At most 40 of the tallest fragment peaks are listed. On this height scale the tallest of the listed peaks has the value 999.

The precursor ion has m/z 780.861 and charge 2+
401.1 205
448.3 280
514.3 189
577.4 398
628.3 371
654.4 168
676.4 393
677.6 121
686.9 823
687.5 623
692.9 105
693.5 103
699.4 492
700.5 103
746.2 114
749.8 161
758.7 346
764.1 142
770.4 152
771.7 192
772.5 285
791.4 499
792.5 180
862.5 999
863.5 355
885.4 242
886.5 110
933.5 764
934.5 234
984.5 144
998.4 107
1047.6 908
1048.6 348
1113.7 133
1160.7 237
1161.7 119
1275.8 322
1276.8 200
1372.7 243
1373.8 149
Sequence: (cam)-MPDLNAADVEAAMR
Match confidence: 85%
Other contenders: another sequence or form 15%
Modified residues: carbamidomethylation on the N-terminus; Formula: C63H105N19O23S2; Theoretical neutral mass: 1559.7072 Da; Share of listed intensity explained: 82%; Bonds covered: 10 of 13; From protein: Large ribosomal subunit protein uL11 (rplK, Q06796); Protein positions: 113-126; Organism: Bacillus subtilis
Peak annotations: 862.5: y8, 1047.6: y10, 686.9: y13^2+, 933.5: y9, 791.4: y7, 699.4: b6, 577.4: y5, 676.4: y6, 628.3: b5, 863.5: y8 isotope, 1048.6: y10 isotope, 1275.8: y12, 448.3: y4, 1372.7: y13, 885.4: b8, 1160.7: y11, 934.5: y9 isotope, 401.1: b3, 1276.8: y12 isotope, 771.7: prec-H2O^2+, 514.3: b4, 792.5: y7 isotope, 770.4: b7, 1373.8: y13 isotope, 984.5: b9, 1113.7: b10, 677.6: y6 isotope, 1161.7: y11 isotope, 886.5: b8 isotope, 700.5: b6 isotope

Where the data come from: The sample was sourced from Bacillus subtilis subsp. subtilis str. 168. Conditions of this sample: strain: 168 trp+; material: cells; extract: trypsin digest; method: LTQ Orbitrap Elite, CID. Proteolytic enzyme: trypsin. Fragment ions were generated by CID. Low-resolution MS/MS; allow 0.5 m/z on fragment masses.